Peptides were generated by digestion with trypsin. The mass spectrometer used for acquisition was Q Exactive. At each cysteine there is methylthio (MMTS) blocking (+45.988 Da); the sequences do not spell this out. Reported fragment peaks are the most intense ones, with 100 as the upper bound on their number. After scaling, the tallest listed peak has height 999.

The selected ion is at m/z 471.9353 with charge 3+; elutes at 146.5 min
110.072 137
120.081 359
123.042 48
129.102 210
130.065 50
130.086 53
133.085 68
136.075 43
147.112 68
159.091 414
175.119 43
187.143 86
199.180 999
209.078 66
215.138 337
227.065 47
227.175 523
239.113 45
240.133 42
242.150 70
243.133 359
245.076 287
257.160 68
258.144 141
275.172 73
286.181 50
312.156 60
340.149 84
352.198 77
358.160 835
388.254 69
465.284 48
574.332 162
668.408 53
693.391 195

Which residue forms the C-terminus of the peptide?
Residue: lysine (K).

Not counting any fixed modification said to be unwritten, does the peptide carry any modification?
None.

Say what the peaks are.
110.072 (H immonium) | 120.081 (F immonium) | 129.102 (y1-H2O) | 130.086 (y1-NH3) | 147.112 (y1) | 159.091 (W immonium) | 187.143 (a2) | 215.138 (b2) | 257.160 (y2-H2O) | 258.144 (y2-NH3) | 275.172 (y2) | 352.198 (b3) | 388.254 (y3) | 465.284 (b4) | 574.332 (y4) | 693.391 (b6)

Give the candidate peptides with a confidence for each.
LTHLLDFWIQK (confidence 99%)

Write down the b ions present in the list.
b2, b3, b4 and b6.

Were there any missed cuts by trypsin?
No missed sites.